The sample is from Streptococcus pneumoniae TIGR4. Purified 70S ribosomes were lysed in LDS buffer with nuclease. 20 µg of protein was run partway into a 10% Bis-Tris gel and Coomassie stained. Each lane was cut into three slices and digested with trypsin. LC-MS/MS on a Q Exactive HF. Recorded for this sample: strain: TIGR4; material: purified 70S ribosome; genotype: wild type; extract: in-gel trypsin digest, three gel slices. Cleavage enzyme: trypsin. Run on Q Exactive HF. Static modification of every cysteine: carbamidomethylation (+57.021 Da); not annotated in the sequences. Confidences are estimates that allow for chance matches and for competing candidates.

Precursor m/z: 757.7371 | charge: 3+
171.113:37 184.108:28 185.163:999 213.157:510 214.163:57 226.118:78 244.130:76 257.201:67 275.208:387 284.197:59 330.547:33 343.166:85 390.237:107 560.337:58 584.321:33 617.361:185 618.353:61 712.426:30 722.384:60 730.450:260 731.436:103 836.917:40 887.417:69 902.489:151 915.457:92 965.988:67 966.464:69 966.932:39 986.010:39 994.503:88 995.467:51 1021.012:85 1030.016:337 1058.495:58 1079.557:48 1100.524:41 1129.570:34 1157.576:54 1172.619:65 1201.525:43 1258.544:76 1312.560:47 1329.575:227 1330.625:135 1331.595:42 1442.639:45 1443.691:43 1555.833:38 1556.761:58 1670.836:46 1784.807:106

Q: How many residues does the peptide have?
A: 23 residues in total.

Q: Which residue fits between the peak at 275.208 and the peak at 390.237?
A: Subtraction gives 115.029, which matches the residue mass of aspartate (D) (115.027).

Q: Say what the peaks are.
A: 275.21 = y2 +KK | 390.24 = y3 +D | 560.34 = y5 +GI | 617.36 = y6 +G | 730.45 = y7 +I | 902.49 = y9 +GD | 1172.62 = y12 +GNV | 722.38 = y14^2 +RD | 915.46 = y18^2 | 965.99 = y19^2 +T | 994.50 = y20^2 +G | 1030.02 = y21^2 +A | 1079.56 = y22^2 +V | 213.16 = b2 +IV | 284.20 = b3 +A | 712.43 = y7-H2O | 986.01 = y20-NH3^2 | 1021.01 = y21-H2O^2 | 185.16 = a2 | 171.11 = internal VA | 244.13 = internal DK

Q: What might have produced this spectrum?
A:
1) IVAGTGTIDRDGNVGDIGGIDKK [99%]

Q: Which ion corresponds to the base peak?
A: At m/z 185.163: a2, corresponding to the first 2 residues (IV), charge 1+, minus CO.